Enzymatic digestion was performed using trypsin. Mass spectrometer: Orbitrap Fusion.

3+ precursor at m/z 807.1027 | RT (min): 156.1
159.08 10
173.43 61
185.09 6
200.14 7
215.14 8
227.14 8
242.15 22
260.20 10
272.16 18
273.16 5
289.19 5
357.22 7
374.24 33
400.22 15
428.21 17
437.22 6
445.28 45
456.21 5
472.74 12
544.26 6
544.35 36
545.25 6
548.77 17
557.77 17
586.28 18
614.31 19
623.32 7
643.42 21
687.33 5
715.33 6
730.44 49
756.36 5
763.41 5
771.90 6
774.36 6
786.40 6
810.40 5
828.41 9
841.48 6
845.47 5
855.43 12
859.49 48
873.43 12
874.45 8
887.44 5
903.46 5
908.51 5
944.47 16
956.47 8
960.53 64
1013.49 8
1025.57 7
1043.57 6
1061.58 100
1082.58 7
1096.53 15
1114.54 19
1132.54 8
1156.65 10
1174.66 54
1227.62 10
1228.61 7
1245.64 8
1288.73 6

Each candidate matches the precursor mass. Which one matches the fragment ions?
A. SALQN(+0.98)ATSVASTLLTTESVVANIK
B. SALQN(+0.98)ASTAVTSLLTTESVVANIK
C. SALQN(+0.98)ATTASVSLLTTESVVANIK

It's A: SALQN(+0.98)ATSVASTLLTTESVVANIK. Matched b and y ions per candidate: 20 for A, 18 for B and 17 for C.

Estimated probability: 95%
Ion assignments: 1061.58 y10 | 960.53 y9 | 1174.66 y11 | 730.44 y7 | 859.49 y8 | 445.28 y4 | 544.35 y5 | 374.24 y3 | 242.15 int. LQ | 643.42 y6 | 1114.54 b12-H2O | 272.16 b3 | 586.28 b6 | 428.21 int. ALQN(+0.98) | 944.47 b10 | 400.22 b4 | 855.43 b9-H2O | 873.43 b9 | 159.08 b2 | 260.20 y2 | 1227.62 b13-H2O | 1156.65 y11-H2O | 1013.49 b11-H2O | 215.14 int. TL | 1132.54 b12 | 1245.64 b13 | 357.22 y3-NH3 | 1228.61 b13-NH3 | 1043.57 y10-H2O | 774.36 b8 | 841.48 y8-H2O | 687.33 b7 | 908.51 y18-H2O^2